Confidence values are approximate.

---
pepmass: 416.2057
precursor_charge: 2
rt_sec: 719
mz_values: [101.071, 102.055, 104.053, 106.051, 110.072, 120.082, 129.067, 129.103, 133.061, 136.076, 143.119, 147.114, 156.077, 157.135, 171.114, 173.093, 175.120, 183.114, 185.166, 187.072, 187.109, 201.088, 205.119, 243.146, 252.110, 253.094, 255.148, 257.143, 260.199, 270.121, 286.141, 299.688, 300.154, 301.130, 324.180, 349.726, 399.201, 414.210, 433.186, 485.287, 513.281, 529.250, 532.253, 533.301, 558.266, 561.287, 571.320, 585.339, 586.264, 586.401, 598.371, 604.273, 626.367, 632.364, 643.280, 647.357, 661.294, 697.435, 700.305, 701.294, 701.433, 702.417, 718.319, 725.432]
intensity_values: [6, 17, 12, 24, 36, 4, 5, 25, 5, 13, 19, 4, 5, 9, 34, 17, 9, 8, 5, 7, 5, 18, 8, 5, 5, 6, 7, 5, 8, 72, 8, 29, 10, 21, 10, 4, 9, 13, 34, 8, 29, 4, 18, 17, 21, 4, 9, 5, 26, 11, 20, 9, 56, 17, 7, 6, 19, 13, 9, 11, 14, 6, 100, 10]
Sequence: LGEVYHN - confident, 99%
Theoretical neutral mass: 830.3923 Da
Intensity explained: 43%
Bonds covered: 6 of 6
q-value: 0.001
Protein: Universal stress protein family protein (SAMN02745219_02505, A0A1M6J4N6)
Location: 53-59
Neutral mass: 830.397 Da
Specificity: one end was not made by the enzyme
Stretches of unproven order: none
What each peak is: 102.055 imm. E | 110.072 imm. H | 133.061 y1 | 136.076 imm. Y | 143.119 a2 | 171.114 b2 | 252.110 y2-H2O | 253.094 y2-NH3 | 270.121 y2 | 286.141 GEV internal | 300.154 b3 | 433.186 y3 | 532.253 y4 | 643.280 y5-H2O | 661.294 y5 | 700.305 y6-H2O | 701.294 y6-NH3 | 718.319 y6

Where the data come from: Source species: Desulfofundulus sp. TPOSR. Sample details: strain: TPOSR (DSM 110707); genome: GCF_011393055.1; material: cells; time: mid-exponential phase. Digestion of the proteins employed trypsin. For these measurements the instrument was Orbitrap Exploris 480 and fragmentation was done by HCD.